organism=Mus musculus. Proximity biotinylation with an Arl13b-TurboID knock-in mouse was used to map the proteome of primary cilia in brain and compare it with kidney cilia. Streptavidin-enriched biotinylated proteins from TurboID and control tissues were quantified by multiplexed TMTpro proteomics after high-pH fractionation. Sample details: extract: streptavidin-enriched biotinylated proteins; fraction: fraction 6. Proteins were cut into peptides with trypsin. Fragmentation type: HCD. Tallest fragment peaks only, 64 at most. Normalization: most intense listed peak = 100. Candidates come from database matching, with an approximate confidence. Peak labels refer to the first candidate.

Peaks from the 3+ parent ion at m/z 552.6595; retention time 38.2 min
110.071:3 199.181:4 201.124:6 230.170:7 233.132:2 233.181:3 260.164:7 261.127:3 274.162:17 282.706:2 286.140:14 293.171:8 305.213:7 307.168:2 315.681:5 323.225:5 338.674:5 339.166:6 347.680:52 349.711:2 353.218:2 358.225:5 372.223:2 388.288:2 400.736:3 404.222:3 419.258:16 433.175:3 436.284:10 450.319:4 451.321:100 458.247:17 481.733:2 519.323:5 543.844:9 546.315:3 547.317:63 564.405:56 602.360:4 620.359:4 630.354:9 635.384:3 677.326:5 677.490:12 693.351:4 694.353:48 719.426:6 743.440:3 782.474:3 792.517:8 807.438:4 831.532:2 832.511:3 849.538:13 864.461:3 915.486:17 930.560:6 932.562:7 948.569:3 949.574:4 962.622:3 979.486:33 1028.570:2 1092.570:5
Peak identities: 451.321 (y1), 564.405 (y2), 282.706 (y2^2), 677.490 (y3), 792.517 (y4), 849.538 (y5), 962.622 (y6), 419.258 (b1), 547.317 (b2), 694.353 (b3), 807.438 (b4), 864.461 (b5), 979.486 (b6), 1092.570 (b7), 831.532 (y5-18), 832.511 (y5-17), 630.354 (b3-64), 677.326 (b3-17), 743.440 (b4-64), 915.486 (b6-64), 1028.570 (b7-64), 519.323 (a2), 233.132 (internal M[Oxidation]L-28), 261.127 (internal M[Oxidation]L), 286.140 (internal LGD), 433.175 (internal M[Oxidation]LGD), 305.213 (cleaved tag)
Peptide call: [TMTpro]-NQM[Oxidation]LGDLIK[TMTpro] (near certain, 99%)
Calculated monoisotopic mass: 1654.9573 Da
Precursor mass error: -0.4 ppm
Explained intensity: 65%
Bond coverage: 8 of 8
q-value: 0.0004
Residues whose order the peaks leave open: none